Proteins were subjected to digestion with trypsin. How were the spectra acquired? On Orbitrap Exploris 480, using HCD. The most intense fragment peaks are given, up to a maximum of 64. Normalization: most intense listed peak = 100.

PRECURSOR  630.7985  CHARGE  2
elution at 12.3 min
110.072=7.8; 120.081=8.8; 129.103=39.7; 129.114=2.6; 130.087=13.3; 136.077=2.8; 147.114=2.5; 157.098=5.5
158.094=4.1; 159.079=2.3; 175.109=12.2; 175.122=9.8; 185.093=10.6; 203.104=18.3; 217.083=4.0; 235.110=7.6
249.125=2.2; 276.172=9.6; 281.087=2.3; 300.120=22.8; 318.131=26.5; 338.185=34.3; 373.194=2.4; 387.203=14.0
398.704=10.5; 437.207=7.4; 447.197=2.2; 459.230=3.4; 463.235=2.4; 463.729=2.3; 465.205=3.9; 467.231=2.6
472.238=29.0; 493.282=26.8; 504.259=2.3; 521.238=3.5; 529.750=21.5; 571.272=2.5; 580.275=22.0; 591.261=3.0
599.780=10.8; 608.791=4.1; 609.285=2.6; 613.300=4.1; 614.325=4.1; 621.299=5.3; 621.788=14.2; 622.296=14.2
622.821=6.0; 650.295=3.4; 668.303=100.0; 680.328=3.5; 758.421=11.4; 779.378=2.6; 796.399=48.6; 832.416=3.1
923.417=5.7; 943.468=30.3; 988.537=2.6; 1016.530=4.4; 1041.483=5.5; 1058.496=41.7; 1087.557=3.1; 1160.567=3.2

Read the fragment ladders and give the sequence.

Precursor record: m/z 630.7985 | charge 2+ | neutral mass 1259.582 Da.

y series, C-terminal residue first, counted from water plus a proton (19.018):
y1 175.122: +156.104 = R
y2 338.185: +163.063 = Y
y3 467.231: +129.046 = E
y5 668.303: +201.072 = perhaps N + S (order unknown)
y6 796.399: +128.096 = K
y7 943.468: +147.069 = F
y8 1058.496: +115.028 = D
Delta mass, final y ion to intact peptide (MH+): 202.09 = perhaps A + M, or C + V, or T + T (order unknown)

For the b series, read from the N-terminus and start from a proton (1.007):
b2 203.104: +202.097 = perhaps A + M, or C + V, or T + T (order unknown)
b3 318.131: +115.027 = D
b4 465.205: +147.074 = F
b6 680.328: +215.123 = perhaps K + S (order unknown)
b8 923.417: +243.089 = perhaps D + Q, or E + N, or G + W (order unknown)
Delta mass, final b ion to full peptide (MH+ minus water): 319.16 = perhaps R + Y (order unknown)

b 680.328 plus y 668.303 differs from the neutral mass plus two protons by 87.03 = S
b 680.328 plus y 467.231 differs from the neutral mass plus two protons by 114.04 = N

What the steps support is [202.097]DFKSNEYR; they leave the rest open.

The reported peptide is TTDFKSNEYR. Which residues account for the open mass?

202.097: TT, 202.095 by calculation
Calculated mass 1259.578 Da; observed 1259.582 Da.

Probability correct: 99%
Annotated peaks: 120.08 [F immonium] | 129.11 [R immonium] | 136.08 [Y immonium] | 158.09 [y1-NH3] | 175.11 [a2] | 175.12 [y1] | 185.09 [b2-H2O] | 203.10 [b2] | 217.08 [int. TD] | 276.17 [int. FK] | 300.12 [b3-H2O] | 318.13 [b3] | 338.19 [y2] | 398.70 [y6(2+)] | 437.21 [a4] | 463.24 [y7-H2O(2+)] | 463.73 [y7-NH3(2+)] | 465.21 [b4] | 467.23 [y3] | 472.24 [y7(2+)] | 521.24 [y8-NH3(2+)] | 529.75 [y8(2+)] | 571.27 [y9-H2O(2+)] | 580.28 [y9(2+)] | 650.30 [y5-H2O] | 668.30 [y5] | 680.33 [b6] | 779.38 [y6-NH3] | 796.40 [y6] | 923.42 [b8] | 943.47 [y7] | 1058.50 [y8]